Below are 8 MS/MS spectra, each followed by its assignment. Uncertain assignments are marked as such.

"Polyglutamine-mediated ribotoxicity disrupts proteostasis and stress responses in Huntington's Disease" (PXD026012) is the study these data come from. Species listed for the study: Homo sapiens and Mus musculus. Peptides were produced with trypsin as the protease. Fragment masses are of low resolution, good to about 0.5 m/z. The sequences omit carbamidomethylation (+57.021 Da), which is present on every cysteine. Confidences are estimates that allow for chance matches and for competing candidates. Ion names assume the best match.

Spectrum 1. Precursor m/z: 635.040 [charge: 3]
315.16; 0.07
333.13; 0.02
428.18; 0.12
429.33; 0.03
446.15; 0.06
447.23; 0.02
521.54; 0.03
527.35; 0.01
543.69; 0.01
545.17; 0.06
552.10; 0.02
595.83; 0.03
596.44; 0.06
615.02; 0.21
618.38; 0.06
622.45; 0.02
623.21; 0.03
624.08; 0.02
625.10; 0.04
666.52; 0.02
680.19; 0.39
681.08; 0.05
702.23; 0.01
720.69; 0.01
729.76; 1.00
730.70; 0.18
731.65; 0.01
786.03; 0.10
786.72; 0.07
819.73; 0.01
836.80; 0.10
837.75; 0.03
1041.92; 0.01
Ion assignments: y12(2+) at 680.19; y13(2+) +V at 729.76; y14(2+) +L at 786.03; y15(2+) +T at 836.80; b3 +[+43.0058]-GMT at 333.13; b4 +L at 446.15; b5 +V at 545.17; b3-H2O at 315.16; b4-H2O at 428.18; a6 at 618.38; b4-H2O M+1 at 429.33; b4 M+1 at 447.23
Leading candidate: [+43.0058]-GMTLVTPLQLLLFASKK
Est. probability: 35%
Not ruled out: -

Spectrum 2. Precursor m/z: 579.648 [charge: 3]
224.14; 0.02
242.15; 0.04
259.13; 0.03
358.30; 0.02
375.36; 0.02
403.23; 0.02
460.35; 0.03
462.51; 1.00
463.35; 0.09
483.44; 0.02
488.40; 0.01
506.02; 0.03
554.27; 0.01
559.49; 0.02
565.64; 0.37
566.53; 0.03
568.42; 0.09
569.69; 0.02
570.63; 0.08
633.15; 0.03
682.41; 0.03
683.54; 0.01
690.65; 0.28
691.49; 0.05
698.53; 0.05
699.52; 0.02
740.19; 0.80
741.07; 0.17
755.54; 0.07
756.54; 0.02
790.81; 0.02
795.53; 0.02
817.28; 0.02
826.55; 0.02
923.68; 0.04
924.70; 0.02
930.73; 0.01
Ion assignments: y6 at 682.41; y11(2+) at 568.42; y12(2+) +E at 633.15; y13(2+) +D at 690.65; y14(2+) +V at 740.19; b2 +[+43.0058]-SK at 259.13; b7-NH3 at 755.54; y6 M+1 at 683.54; b7-NH3 M+1 at 756.54
Leading candidate: [+43.0058]-SKVDEAVAVLQAHQAK
Est. probability: 60%
Not ruled out: SK[+43.0058]VDEAVAVLQAHQAK - 30%
Too few site-determining ions to place the modification firmly.

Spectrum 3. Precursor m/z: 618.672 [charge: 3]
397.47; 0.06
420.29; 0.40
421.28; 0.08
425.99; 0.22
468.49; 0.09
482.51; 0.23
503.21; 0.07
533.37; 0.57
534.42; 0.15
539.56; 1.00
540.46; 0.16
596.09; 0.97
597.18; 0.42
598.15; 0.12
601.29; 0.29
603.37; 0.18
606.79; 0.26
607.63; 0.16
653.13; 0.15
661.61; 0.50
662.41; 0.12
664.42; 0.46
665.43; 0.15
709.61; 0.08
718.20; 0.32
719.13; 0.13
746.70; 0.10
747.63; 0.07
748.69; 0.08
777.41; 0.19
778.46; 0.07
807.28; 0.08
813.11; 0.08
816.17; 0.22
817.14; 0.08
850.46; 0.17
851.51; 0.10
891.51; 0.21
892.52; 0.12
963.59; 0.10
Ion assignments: y4 at 420.29; y5 +I at 533.37; y6 +M at 664.42; y7 +L at 777.41; y8 +N at 891.51; y16(2+) at 807.28; b8(2+) at 397.47; b9 +G at 850.46; b9(2+) at 425.99; b10 +I at 963.59; b10(2+) at 482.51; b11(2+) +N at 539.56; b12(2+) +L at 596.09; b13(2+) +M at 661.61; b14(2+) +I at 718.20; b15(2+) +G at 746.70; y4 M+1 at 421.28; y5 M+1 at 534.42; y6 M+1 at 665.43; y7 M+1 at 778.46; b9 M+1 at 851.51; y8 M+1 at 892.52
Leading candidate: QISRPS[-18.0106]AAGINLMIGSTR
Est. probability: 45%
Not ruled out: QIS[-18.0106]RPSAAGINLMIGSTR - 35%
Too few site-determining ions to place the modification firmly.

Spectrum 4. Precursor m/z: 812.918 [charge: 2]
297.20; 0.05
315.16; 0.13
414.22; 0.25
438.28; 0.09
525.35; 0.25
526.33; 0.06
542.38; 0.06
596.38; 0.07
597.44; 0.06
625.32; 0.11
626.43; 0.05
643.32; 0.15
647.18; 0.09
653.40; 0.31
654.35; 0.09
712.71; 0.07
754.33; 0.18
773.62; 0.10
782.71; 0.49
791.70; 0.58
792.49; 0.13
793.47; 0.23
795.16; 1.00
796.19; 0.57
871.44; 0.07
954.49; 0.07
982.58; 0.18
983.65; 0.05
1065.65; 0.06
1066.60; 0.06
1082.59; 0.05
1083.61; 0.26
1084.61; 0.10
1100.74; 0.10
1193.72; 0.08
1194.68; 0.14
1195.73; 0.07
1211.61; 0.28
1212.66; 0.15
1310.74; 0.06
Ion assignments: no assignments
Leading candidate: not identified

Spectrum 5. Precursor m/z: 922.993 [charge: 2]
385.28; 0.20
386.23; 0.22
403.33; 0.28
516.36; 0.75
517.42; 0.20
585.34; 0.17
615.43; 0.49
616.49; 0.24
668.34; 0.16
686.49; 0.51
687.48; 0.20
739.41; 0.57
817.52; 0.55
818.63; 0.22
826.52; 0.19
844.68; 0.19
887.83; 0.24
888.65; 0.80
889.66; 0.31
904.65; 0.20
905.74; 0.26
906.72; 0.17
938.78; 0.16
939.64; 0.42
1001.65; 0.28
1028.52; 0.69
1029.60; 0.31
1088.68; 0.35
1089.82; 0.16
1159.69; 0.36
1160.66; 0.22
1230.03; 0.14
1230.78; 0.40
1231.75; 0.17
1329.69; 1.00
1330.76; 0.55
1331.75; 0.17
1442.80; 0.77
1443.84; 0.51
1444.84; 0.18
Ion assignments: y3 +QQK at 403.33; y4 +I at 516.36; y5 +V at 615.43; y6 +A at 686.49; y7 +M at 817.52; y8 +A at 888.65; y9 +I at 1001.65; y10 +S at 1088.68; y11 +A at 1159.69; b5 at 585.34; b10 at 1028.52; b12 +MA at 1230.78; b13 +V at 1329.69; b14 +I at 1442.80; y3-H2O at 385.28; y3-NH3 at 386.23; b6-H2O at 668.34; b7-H2O at 739.41; b8-H2O at 826.52; b9-H2O at 939.64; y4 M+1 at 517.42; y5 M+1 at 616.49; y7 M+1 at 818.63; y8 M+1 at 889.66; b10 M+1 at 1029.60; y10 M+1 at 1089.82; y11 M+1 at 1160.66; b12 M+1 at 1231.75; b13 M+1 at 1330.76; b14 M+1 at 1443.84
Leading candidate: [+43.0058]-ALEDITASIAMAVIQQK
Est. probability: 85%
Not ruled out: -
PTMs: carbamylation on the N-terminus
Monoisotopic mass: 1843.9713 Da
Source protein: Gem-associated protein 4 (GEMIN4, P57678)

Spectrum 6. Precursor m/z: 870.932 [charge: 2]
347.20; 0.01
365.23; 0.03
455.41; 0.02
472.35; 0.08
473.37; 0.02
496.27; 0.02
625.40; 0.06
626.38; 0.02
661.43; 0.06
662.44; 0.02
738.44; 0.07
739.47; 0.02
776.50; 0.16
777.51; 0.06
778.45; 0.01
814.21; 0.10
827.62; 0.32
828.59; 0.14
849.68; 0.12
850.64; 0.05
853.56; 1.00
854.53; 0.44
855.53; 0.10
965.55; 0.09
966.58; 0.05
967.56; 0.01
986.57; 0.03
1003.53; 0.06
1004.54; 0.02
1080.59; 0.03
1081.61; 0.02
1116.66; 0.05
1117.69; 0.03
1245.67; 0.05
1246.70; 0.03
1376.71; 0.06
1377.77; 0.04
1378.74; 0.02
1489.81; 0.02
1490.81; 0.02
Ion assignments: y3 +AEK at 347.20; y7 at 661.43; b9 at 1080.59; b7-H2O at 849.68; b13-H2O at 1376.71; y7 M+1 at 662.44; b7-H2O M+1 at 850.64; b9 M+1 at 1081.61
Leading candidate: [+27.9949]-AHLM[+15.9949]EIQVNGGTVAEK
Est. probability: 35%
Not ruled out: -

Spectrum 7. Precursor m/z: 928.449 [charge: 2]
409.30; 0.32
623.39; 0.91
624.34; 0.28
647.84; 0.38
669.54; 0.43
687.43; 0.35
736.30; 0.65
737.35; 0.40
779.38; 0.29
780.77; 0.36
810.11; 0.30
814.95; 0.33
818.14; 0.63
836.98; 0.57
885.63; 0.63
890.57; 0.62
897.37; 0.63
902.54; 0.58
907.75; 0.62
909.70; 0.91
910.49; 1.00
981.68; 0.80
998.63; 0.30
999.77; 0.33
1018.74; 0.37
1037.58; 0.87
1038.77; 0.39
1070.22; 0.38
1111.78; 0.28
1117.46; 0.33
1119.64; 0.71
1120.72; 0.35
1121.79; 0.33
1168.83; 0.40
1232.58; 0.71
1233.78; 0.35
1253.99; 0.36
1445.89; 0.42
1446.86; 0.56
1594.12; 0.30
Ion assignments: y3 +FSR at 409.30; y5 +DV at 623.39; y6 +I at 736.30; y9 +GMI at 1037.58; y10 +M at 1168.83; y5 M+1 at 624.34; y6 M+1 at 737.35; y9 M+1 at 1038.77
Leading candidate: [+43.0058]-TELETAMGMIIDVFSR
Est. probability: 35%
Not ruled out: -

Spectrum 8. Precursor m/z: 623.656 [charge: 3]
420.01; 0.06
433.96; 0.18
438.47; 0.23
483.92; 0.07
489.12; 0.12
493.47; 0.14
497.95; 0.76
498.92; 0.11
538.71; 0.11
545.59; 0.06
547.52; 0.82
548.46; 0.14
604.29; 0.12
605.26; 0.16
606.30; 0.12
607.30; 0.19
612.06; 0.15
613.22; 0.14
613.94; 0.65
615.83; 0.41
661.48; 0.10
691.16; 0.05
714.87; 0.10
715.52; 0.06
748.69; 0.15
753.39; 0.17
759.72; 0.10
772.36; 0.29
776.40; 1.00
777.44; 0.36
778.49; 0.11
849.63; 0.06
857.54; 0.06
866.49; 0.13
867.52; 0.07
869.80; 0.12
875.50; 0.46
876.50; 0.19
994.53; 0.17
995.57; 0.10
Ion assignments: no assignments
Leading candidate: unidentified